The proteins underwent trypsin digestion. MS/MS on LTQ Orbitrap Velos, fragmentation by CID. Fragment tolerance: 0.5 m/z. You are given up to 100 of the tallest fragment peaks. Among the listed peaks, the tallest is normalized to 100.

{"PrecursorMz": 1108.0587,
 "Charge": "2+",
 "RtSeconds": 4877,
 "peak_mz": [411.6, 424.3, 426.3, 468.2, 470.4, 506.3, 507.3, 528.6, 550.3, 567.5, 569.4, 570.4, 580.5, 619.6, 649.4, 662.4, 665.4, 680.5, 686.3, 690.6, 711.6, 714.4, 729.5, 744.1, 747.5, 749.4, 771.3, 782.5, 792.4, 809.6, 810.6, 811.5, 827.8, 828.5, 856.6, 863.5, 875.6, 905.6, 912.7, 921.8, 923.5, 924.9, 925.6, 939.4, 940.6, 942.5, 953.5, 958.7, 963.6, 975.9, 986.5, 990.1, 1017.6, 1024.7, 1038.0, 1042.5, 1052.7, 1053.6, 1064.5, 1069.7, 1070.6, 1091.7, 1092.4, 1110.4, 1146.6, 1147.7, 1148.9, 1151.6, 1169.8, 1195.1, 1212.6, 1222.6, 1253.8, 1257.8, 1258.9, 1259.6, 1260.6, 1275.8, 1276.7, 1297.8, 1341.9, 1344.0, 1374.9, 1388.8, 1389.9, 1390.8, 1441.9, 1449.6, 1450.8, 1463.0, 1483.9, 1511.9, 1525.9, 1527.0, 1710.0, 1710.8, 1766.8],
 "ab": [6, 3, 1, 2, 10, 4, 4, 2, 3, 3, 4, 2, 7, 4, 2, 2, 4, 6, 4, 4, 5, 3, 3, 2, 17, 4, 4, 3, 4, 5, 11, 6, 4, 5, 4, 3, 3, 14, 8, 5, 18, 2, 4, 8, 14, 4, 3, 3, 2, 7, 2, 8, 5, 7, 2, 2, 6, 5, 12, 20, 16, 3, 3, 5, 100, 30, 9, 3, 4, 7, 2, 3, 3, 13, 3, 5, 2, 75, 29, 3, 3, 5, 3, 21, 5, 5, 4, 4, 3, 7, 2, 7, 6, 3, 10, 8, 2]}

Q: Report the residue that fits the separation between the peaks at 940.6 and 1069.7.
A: The residue matching the gap of 129.1 is glutamate (E), residue mass 129.0.

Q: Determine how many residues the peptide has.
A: A total of 20 residues.

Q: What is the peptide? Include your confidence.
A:
#1 VLEEENLIEPSSQGAITTER - very strong

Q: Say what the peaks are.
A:
- 1146.6: y11
- 1275.8: y12
- 1147.7: y11 13C
- 1276.7: y12 13C
- 1388.8: y13
- 1069.7: b9
- 923.5: b8-NH3
- 747.5: y7
- 1070.6: b9 13C
- 940.6: b8
- 1257.8: y12-H2O
- 810.6: b7-NH3
- 1710.0: b16
- 1710.8: b16 13C
- 912.7: a8
- 1525.9: b14
- 811.5: b7-NH3 13C
- 1052.7: b9-NH3
- 809.6: b7-H2O
- 1389.9: y13 13C
- 1053.6: b9-NH3 13C
- 690.6: y6
- 619.6: y5
- 506.3: y4
- 1258.9: y12-H2O 13C
- 1253.8: b11
- 1527.0: b14 13C
- 714.4: b6
- 875.6: y8
- 729.5: y7-H2O
- 1483.9: y14-H2O

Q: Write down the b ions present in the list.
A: b6, b8, b9, b11, b14 and b16.

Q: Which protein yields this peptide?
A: HTH domain protein (FQA18_14470, A0A558G883), residues 50 to 69.

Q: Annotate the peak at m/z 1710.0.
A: Peak at m/z 1710.0, assigned b16: the first 16 residues (VLEEENLIEPSSQGAI), charge 1+.

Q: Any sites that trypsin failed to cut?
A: Count: 0.